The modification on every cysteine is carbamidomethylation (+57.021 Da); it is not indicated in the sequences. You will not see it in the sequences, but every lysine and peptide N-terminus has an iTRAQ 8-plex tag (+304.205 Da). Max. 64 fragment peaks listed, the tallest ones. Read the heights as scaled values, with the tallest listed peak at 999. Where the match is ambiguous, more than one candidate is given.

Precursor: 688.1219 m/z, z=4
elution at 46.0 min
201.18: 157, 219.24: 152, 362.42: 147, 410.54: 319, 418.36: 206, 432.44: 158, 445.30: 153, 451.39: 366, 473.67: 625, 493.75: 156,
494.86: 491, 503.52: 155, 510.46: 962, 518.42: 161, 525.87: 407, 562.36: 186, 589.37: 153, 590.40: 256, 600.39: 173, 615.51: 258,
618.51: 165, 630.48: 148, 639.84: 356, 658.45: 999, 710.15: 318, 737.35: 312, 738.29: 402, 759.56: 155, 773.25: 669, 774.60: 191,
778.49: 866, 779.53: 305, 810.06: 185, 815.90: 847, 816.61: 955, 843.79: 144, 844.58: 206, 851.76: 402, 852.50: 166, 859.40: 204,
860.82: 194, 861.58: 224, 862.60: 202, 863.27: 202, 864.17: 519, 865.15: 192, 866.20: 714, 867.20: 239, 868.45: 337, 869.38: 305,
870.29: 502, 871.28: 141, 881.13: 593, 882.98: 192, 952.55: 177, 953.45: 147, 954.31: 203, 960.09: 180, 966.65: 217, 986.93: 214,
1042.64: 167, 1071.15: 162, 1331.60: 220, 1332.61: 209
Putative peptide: GTVTDFSGFDGRADAEVLRK [90%]
Modified residues: only the fixed ones
Precursor error: -2.6 ppm
Intensity explained: 38%
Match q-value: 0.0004
Source protein: Annexin A5 (Anxa5, P14668)
Position in protein: 5-24
Precursor neutral mass: 2748.458 Da
Peaks accounted for:
m/z 658.45: y15+++
m/z 510.46: y6++
m/z 778.49: b5
m/z 866.20: b14++
m/z 773.25: b12++
m/z 473.67: y10+++
m/z 451.39: y1
m/z 410.54: y4++
m/z 710.15: y10++
m/z 779.53: b5 M+1
m/z 590.40: y2-NH3
m/z 1331.60: b10
m/z 986.93: y15++
m/z 1332.61: b10 M+1
m/z 562.36: b3
m/z 445.30: b2-H2O
m/z 589.37: y2-H2O
m/z 362.42: b1

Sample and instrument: The sample analysed here came from Rattus rattus. Recorded for this sample: material: INS-1E insulinoma cells; strain: INS-1E. Enzyme: trypsin. The instrument was LTQ Orbitrap Velos, and the fragmentation method was CID. Low-resolution MS/MS; allow 0.5 m/z on fragment masses.